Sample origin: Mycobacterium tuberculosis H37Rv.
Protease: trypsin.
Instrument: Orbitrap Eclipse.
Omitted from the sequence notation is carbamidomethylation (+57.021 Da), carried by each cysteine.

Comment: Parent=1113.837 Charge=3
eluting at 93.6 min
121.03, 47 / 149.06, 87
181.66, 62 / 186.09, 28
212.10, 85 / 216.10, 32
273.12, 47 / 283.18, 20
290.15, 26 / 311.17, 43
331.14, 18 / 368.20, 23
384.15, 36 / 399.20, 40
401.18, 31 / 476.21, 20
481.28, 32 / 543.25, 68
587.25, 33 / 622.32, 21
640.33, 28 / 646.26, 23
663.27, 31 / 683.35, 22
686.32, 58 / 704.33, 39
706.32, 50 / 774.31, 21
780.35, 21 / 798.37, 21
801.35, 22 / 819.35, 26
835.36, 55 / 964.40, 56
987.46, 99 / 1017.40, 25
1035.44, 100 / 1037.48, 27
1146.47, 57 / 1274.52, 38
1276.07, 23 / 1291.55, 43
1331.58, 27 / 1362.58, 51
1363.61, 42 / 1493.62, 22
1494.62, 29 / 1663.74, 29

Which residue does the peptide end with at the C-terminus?
Lysine, symbol K.

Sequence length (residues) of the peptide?
31 residues.

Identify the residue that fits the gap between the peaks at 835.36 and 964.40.
The match is glutamate (E): gap 129.04, residue mass 129.04.

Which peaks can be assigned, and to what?
399.20: y3 +HDK
543.25: y5 +GS
706.32: y6 +Y
835.36: y7 +E
964.40: y8 +E
1035.44: y9 +A
1291.55: y11 +QQ
1362.58: y12 +A
1493.62: y13 +M
1663.74: y15 +GL
987.46: y18²⁺ +PNV
216.10: b2 +TN
273.12: b3 +G
401.18: b4 +Q
663.27: b6 +FD
1146.47: y10-NH3
1274.52: y11-NH3
384.15: b4-NH3
186.09: internal GQ
212.10: internal PN
311.17: internal VPN
368.20: internal PNVG
481.28: internal PNVGL
1494.62: y13 isotope

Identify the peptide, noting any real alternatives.
TNGQFDPTTM[+15.9949]GTVPNVGLMAQQAEEYGSHDK
Probability correct: 99%

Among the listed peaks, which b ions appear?
b2, b3, b4 and b6.

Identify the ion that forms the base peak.
m/z: 1035.44 | Ion: y9 | Description: the last 9 residues (AEEYGSHDK), charge 1+